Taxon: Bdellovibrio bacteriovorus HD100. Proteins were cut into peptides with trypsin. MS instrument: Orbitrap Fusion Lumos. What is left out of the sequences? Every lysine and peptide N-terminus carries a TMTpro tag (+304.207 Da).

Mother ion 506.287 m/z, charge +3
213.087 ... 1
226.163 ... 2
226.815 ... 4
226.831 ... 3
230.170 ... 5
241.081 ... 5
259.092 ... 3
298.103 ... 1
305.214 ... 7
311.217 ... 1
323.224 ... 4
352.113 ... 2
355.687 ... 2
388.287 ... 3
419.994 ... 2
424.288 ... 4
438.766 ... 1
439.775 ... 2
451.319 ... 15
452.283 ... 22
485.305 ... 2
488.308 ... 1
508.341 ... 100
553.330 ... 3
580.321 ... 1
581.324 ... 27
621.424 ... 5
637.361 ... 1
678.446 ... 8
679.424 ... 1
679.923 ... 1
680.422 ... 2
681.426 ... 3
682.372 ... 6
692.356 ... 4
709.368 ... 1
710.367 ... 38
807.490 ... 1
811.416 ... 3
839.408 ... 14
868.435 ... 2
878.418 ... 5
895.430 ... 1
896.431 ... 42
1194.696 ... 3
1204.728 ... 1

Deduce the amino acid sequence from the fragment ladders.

Precursor at m/z 506.287 and 3+, hence neutral mass 1515.839 Da.

The y-ion series, read from the C-terminus, with a start of 19.018 (water plus a proton):
y1 451.319: +432.301 = K(+304.21)
y2 508.341: +57.022 = G
y3 621.424: +113.083 = L/I
y4 678.446: +57.022 = G
y5 807.490: +129.044 = E
From: last y ion; to: whole peptide (MH+); difference: 709.36 = a gap (residues unknown)

The b-ion series, read from the N-terminus, with a start of 1.007 (one proton):
b1 452.283: +451.276 = F with the terminal +304.21
b2 581.324: +129.041 = E
b3 710.367: +129.043 = E
b4 839.408: +129.041 = E
b5 896.431: +57.023 = G
Taking water and the last b ion from MH+ leaves 602.40 = a gap (residues unknown)

FEEEGLGK matches; calculated mass 1515.843 Da. Note that the steps do not separate L from I.

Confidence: 99%
Fragment ions:
451.319	y(1)
226.163	y(1)++
508.341	y(2)
621.424	y(3)
311.217	y(3)++
678.446	y(4)
807.490	y(5)
452.283	b(1)
581.324	b(2)
710.367	b(3)
839.408	b(4)
896.431	b(5)
692.356	b(3)-H2O
878.418	b(5)-H2O
424.288	a(1)
553.330	a(2)
682.372	a(3)
811.416	a(4)
868.435	a(5)
241.081	internal EE-H2O
259.092	internal EE
305.214	intact tag